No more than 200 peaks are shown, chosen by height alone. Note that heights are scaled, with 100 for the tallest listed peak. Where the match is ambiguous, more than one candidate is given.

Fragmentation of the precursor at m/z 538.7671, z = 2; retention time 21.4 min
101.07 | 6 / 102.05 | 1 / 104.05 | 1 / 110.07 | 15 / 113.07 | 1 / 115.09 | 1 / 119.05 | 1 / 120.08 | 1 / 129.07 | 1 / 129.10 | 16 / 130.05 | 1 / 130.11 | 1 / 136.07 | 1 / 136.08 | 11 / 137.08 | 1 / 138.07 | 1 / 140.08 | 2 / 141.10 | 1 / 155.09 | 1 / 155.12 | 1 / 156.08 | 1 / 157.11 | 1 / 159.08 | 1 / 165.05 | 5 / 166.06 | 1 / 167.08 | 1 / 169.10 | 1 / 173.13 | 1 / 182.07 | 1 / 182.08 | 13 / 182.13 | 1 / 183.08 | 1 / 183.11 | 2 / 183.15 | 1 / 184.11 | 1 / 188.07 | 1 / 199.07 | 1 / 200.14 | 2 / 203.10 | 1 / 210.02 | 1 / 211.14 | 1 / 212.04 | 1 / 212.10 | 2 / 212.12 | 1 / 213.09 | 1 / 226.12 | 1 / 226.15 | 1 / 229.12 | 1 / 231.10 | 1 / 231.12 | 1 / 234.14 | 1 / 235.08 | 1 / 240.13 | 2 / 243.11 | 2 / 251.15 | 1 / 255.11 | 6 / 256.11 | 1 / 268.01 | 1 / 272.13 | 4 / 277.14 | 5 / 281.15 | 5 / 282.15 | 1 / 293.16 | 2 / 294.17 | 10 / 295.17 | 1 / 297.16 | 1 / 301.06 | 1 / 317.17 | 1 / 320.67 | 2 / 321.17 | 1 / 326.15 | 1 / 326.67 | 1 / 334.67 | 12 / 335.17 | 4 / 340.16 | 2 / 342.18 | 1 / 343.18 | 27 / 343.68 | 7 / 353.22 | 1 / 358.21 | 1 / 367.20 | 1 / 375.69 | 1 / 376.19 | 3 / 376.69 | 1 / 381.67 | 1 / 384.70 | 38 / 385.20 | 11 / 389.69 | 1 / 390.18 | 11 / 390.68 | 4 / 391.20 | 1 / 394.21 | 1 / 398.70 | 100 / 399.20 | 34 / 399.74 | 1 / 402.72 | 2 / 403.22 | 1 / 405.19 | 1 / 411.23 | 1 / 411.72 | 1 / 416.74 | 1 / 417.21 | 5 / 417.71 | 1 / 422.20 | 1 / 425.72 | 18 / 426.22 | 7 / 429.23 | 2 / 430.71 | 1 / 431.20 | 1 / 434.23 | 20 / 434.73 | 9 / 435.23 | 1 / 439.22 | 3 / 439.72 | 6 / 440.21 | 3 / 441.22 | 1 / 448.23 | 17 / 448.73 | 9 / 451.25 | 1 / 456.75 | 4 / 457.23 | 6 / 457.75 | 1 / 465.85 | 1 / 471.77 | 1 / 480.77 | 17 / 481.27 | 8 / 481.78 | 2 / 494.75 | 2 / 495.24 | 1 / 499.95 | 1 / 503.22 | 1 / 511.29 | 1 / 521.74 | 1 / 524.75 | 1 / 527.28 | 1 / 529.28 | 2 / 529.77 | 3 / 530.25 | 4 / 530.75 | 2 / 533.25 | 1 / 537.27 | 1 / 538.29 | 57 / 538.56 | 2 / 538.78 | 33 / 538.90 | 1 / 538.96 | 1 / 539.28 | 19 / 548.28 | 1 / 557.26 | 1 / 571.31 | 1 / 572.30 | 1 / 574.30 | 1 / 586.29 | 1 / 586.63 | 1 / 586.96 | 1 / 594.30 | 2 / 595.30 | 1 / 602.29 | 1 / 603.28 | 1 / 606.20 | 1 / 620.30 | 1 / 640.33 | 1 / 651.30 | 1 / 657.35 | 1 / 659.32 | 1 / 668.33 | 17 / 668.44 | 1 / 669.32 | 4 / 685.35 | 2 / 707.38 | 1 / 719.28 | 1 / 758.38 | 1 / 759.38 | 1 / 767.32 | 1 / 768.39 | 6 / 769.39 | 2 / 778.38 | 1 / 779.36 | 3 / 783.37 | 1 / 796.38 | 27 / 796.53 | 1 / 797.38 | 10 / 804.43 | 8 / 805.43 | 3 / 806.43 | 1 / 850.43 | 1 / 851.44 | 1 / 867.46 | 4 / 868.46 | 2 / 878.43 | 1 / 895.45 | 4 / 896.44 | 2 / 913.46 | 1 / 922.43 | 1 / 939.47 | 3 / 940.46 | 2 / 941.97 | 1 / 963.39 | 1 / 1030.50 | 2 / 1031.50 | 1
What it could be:
1) HRYPNQVY, near certain
PTMs: none
Molecular formula: C49H69N15O13
Theoretical neutral mass: 1075.5199 Da
Share of listed intensity explained: 46%
Bonds covered: 6 of 7
Protein: Major prion protein (PRNP, P04156)
Position in protein: 155-162
Species: Homo sapiens
Termini: one end was not made by the enzyme
Fragment annotation: 398.70 [b6^2+] | 399.20 [b6^2+ 13C] | 796.38 [b6] | 448.23 [b7^2+] | 668.33 [b5] | 110.07 [immonium H] | 182.08 [y1] | 334.67 [b5^2+] | 136.08 [immonium Y] | 390.18 [b6-NH3^2+] | 797.38 [b6 13C] | 294.17 [b2] | 448.73 [b7^2+ 13C] | 457.23 [b3] | 101.07 [immonium Q] | 439.72 [b7-NH3^2+] | 768.39 [a6] | 277.14 [b2-NH3] | 281.15 [y2] | 530.25 [precursor-NH3^2+] | 390.68 [b6-NH3^2+ 13C] | 669.32 [b5 13C] | 867.46 [a7] | 335.17 [b5^2+ 13C] | 895.45 [b7] | 939.47 [y7] | 779.36 [b6-NH3] | 439.22 [b3-H2O] | 212.10 [int(PN)] | 340.16 [int(PNQ)] | 868.46 [a7 13C] | 530.75 [precursor-NH3^2+ 13C] | 243.11 [int(NQ)] | 429.23 [a3] | 391.20 [y3-H2O] | 783.37 [y6] | 640.33 [a5] | 651.30 [b5-NH3] | 295.17 [b2 13C] | 503.22 [int(YPNQ)] | 389.69 [b6-H2O^2+] | 878.43 [b7-NH3] | 778.38 [b6-H2O] | 620.30 [y5] | 137.08 [immonium Y 13C] | 342.18 [int(NQV)] | 183.08 [y1 13C] | 282.15 [y2 13C] | 603.28 [y5-NH3] | 184.11 [int(PN-CO)] | 326.15 [b5-NH3^2+]

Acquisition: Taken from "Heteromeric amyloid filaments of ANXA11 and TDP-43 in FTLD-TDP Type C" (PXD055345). Taxon: Homo sapiens. Experimental condition: material: prefrontal cortex, sarkosyl-insoluble filament extract; clinical group: FTLD-TDP type C; extract: sarkosyl-insoluble, chymotrypsin digest; fraction: 2. Digestion: chymotrypsin. Peptides were fragmented with HCD and the spectra were recorded on Q Exactive Plus.